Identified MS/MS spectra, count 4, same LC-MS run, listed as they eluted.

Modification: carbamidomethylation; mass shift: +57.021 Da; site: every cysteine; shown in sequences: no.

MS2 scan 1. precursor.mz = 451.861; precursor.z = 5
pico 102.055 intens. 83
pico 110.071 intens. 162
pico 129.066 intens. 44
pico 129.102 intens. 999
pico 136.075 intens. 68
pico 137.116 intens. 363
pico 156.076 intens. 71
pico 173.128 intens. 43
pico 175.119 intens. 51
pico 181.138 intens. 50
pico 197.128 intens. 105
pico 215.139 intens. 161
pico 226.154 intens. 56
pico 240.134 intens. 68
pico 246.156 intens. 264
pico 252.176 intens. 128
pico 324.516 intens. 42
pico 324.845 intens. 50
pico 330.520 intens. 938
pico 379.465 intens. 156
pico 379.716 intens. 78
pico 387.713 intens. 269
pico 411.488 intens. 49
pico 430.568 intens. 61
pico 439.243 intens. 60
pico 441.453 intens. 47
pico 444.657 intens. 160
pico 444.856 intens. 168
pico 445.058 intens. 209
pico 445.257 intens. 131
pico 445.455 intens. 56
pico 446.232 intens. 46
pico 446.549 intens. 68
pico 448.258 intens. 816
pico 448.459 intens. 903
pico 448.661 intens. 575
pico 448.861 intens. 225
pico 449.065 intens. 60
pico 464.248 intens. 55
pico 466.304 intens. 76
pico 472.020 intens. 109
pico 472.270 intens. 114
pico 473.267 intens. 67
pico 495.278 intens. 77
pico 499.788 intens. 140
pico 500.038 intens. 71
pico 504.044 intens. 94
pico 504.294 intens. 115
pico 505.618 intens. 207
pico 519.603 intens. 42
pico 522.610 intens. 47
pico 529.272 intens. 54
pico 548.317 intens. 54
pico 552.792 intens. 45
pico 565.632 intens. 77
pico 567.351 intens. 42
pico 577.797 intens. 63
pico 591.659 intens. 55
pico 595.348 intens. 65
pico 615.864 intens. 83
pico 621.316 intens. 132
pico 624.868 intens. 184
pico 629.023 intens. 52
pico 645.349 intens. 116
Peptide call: EIKLEKPKGKDSKKERDAR (prob. 0.99)
Modifications: none | Share of listed intensity explained: 54% | Protein's organism: Homo sapiens
Interpreted peaks: 175.12 y1 | 246.16 y2 | 387.71 y6 2+ | 495.28 y8 2+ | 330.52 y8 3+ | 552.79 y9 2+ | 645.35 y11 2+ | 430.57 y11 3+ | 473.27 y12 3+ | 505.62 y13 3+ | 548.32 y14 3+ | 629.02 y16 3+ | 466.30 b4-H2O | 595.35 b5-H2O | 567.35 b10-H2O 2+ | 624.87 b11-H2O 2+ | 102.06 a1 | 215.14 a2 | 448.26 p-H2O 5+ | 448.46 p-NH3 5+ | 226.15 int KP | 529.27 int KERD | 448.66 p-NH3 5+ M+1 | 448.86 p-NH3 5+ M+2 | 449.07 p-NH3 5+ M+3

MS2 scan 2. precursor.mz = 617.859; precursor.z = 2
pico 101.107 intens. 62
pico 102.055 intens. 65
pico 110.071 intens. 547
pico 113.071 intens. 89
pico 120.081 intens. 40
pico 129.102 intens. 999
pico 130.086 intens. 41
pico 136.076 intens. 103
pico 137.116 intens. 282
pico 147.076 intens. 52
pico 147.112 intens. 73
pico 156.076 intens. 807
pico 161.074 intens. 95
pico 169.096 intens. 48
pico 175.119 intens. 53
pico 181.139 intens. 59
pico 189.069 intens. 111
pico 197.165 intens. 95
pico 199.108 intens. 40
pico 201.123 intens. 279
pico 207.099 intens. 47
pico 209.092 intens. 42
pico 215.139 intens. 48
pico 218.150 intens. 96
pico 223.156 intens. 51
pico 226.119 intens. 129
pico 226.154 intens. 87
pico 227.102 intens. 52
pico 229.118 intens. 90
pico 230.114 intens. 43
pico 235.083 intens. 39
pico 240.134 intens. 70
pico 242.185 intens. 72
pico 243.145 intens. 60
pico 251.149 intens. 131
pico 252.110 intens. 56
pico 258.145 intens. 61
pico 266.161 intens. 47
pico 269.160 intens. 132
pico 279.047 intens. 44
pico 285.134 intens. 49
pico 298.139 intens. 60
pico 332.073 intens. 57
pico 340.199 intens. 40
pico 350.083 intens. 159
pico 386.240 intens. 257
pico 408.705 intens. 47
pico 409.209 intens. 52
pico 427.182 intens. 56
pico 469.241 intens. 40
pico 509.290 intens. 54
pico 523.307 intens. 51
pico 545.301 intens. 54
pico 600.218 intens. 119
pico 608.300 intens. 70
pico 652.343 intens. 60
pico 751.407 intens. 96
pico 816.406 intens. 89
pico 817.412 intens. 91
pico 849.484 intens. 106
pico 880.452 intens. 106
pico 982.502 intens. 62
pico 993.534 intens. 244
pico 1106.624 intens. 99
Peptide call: KLLEVEHPAAK (prob. 0.99)
Modifications: none | Share of listed intensity explained: 46% | Protein's organism: Homo sapiens
Interpreted peaks: 147.11 y1 | 218.15 y2 | 386.24 y4 | 523.31 y5 | 652.34 y6 | 751.41 y7 | 880.45 y8 | 993.53 y9 | 1106.62 y10 | 242.19 b2 | 849.48 b7 | 509.29 b9 2+ | 129.10 y1-H2O | 130.09 y1-NH3 | 201.12 y2-NH3 | 545.30 y10-NH3 2+ | 101.11 a1 | 240.13 int PAA | 102.06 Imm-E | 110.07 Imm-H

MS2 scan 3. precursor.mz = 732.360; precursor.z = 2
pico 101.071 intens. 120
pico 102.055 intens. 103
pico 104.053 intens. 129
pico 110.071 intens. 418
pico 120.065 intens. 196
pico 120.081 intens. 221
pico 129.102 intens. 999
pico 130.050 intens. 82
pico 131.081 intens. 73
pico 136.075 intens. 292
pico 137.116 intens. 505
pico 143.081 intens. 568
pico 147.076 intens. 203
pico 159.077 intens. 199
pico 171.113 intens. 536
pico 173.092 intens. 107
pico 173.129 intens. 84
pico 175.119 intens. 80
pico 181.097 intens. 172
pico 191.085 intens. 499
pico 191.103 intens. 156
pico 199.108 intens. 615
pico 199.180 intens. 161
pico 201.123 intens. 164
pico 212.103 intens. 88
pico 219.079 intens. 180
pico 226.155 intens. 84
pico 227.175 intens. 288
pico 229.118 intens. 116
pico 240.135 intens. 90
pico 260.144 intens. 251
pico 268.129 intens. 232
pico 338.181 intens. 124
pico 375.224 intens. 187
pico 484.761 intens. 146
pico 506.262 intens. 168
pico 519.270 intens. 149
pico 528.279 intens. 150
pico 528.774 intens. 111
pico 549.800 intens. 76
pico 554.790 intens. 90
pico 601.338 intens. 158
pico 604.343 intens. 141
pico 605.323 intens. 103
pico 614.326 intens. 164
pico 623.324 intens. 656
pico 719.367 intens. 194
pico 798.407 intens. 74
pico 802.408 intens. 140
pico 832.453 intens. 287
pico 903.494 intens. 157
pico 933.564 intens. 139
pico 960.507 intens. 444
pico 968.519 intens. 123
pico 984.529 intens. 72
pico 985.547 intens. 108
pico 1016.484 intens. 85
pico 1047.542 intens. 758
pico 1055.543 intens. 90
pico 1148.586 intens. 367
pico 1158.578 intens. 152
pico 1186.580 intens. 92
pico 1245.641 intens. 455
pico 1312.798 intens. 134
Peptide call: SMPTSGALDRVASAT (prob. 0.99)
Modifications: none | Share of listed intensity explained: 35% | Protein's organism: Homo sapiens
Interpreted peaks: 120.07 y1 | 191.10 y2 | 604.34 y6 | 719.37 y7 | 832.45 y8 | 903.49 y9 | 960.51 y10 | 1047.54 y11 | 1148.59 y12 | 1245.64 y13 | 623.32 y13 2+ | 219.08 b2 | 1016.48 b10 | 1186.58 b12 | 102.06 y1-H2O | 173.09 y2-H2O | 191.09 a2 | 104.05 Imm-M

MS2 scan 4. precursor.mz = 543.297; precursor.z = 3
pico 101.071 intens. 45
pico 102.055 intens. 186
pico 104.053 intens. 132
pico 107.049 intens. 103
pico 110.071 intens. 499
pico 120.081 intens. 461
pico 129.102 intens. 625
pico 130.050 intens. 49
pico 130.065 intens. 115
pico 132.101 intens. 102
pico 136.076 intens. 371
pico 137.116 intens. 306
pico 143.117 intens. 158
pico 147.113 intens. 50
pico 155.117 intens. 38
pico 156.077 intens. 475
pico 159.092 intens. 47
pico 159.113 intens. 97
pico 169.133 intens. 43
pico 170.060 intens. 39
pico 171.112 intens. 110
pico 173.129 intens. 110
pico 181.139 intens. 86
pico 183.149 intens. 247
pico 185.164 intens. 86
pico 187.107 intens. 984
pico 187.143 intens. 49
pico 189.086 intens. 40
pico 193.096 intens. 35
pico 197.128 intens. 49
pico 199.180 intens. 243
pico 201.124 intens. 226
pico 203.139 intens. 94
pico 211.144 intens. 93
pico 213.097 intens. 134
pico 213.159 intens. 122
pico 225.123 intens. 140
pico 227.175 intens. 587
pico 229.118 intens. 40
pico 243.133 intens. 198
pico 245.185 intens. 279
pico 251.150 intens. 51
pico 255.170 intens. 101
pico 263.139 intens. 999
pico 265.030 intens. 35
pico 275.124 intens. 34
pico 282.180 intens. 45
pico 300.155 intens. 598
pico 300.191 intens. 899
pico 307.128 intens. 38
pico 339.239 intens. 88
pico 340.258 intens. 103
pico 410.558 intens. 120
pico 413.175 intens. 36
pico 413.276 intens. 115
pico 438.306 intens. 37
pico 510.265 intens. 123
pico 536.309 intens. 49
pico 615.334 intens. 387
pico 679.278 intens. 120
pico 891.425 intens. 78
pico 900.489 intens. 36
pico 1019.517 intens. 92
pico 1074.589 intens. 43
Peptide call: (ac)-SIGVPIKVLHEAEGH (prob. 0.99)
Modifications: acetylation on the N-terminus | Share of listed intensity explained: 27% | Protein's organism: Homo sapiens
Interpreted peaks: 156.08 y1 | 213.10 y2 | 413.18 y4 | 679.28 y6 | 891.43 y8 | 1019.52 y9 | 510.27 y9 2+ | 615.33 y11 2+ | 130.05 b1 | 243.13 b2 | 300.16 b3 | 225.12 b2-H2O | 102.06 a1 | 339.24 int PIK | 438.31 int VPIK | 110.07 Imm-H

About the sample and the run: The sample comes from Homo sapiens. Experimental condition: material: cell lysate; method: SILAC, Q Exactive; silac pair: MCF-10A vs MCF-7. Fragmentation mode: HCD.